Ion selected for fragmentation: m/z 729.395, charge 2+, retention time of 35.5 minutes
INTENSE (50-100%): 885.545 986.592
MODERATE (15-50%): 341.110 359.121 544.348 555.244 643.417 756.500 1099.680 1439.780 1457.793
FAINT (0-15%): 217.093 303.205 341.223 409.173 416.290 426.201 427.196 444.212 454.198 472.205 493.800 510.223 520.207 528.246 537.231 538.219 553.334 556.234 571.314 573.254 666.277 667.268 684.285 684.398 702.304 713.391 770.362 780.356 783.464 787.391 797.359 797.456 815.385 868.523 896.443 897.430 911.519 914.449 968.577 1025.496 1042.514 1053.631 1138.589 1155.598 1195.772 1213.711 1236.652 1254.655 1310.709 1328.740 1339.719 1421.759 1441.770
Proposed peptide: EDNLTEIVQLVGK, 99%
Formula: C63H108N16O23 | Calculated monoisotopic mass: 1456.7773 Da | Backbone bonds with an ion: 11 of 12 | Protein match: H(+)-transporting two-sector ATPase (AM587_10013361, W2I7V0) | Organism: Phytophthora nicotianae | Measured neutral mass: 1456.775 Da | Stretches of unproven order: G12-K13
Fragment matches: 303.205: y3, 341.110: b3-H2O, 341.223: int(IVQ), 359.121: b3, 416.290: y4, 444.212: a4, 454.198: b4-H2O, 472.205: b4, 493.800: y9++, 544.348: y5, 555.244: b5-H2O, 556.234: b5-NH3, 573.254: b5, 643.417: y6, 684.285: b6-H2O, 702.304: b6, 756.500: y7, 787.391: a7, 797.359: b7-H2O, 815.385: b7, 868.523: y8-NH3, 885.545: y8, 896.443: b8-H2O, 897.430: b8-NH3, 914.449: b8, 968.577: y9-H2O, 986.592: y9, 1025.496: b9-NH3, 1042.514: b9, 1099.680: y10, 1155.598: b10, 1213.711: y11, 1236.652: b11-H2O, 1254.655: b11, 1328.740: y12, 1457.793: p

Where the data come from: Sample organism: Phytophthora nicotianae. The enzyme used for digestion was trypsin. Instrument: timsTOF Pro.